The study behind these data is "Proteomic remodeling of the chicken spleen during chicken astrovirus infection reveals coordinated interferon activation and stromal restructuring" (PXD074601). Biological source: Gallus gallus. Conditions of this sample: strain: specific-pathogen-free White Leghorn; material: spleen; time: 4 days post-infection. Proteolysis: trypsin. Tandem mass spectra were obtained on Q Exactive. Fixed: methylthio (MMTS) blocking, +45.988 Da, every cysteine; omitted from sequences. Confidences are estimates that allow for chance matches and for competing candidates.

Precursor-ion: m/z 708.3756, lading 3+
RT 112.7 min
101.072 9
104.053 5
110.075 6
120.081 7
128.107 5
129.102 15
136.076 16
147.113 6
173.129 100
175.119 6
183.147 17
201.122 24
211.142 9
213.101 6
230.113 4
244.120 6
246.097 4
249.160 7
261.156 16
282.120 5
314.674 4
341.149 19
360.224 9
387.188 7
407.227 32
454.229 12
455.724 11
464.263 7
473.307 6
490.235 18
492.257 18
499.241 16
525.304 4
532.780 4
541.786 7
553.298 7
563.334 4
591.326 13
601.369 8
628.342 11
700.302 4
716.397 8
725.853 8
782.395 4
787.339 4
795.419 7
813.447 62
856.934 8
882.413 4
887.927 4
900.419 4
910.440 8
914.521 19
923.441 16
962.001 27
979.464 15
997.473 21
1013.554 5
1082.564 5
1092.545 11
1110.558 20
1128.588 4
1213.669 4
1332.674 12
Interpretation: TVPLSGHVGFDSLPDQLVNK
Reliability: 99%
Matched intensity: 58%; Cleavages seen: 12 of 19; Measured neutral mass: 2122.105 Da; Residues the ladder does not order: T1-V2, P3-L4, S5-V8, G9-F10, S12-L13
Fragment matches: {"y1 +K": 147.113, "y2 +N": 261.156, "y3 +V": 360.224, "y4 +L": 473.307, "y5 +Q": 601.369, "y6 +D": 716.397, "y7 +P": 813.447, "y7^2+": 407.227, "y9 +SL": 1013.554, "y10 +D": 1128.588, "y12 +GF": 1332.674, "y16^2+": 856.934, "y18^2+ +PL": 962.001, "b2 +TV": 201.122, "b11": 1110.558, "y1-H2O": 129.102, "b11-H2O": 1092.545, "a2": 173.129, "a11": 1082.564, "internal-SGH": 282.120, "internal-LPDQ": 454.229, "internal-PLSGH": 492.257, "internal-PDQLV": 553.298, "internal-PLSGHV": 591.326, "imm(Q)": 101.072, "imm(F)": 120.081}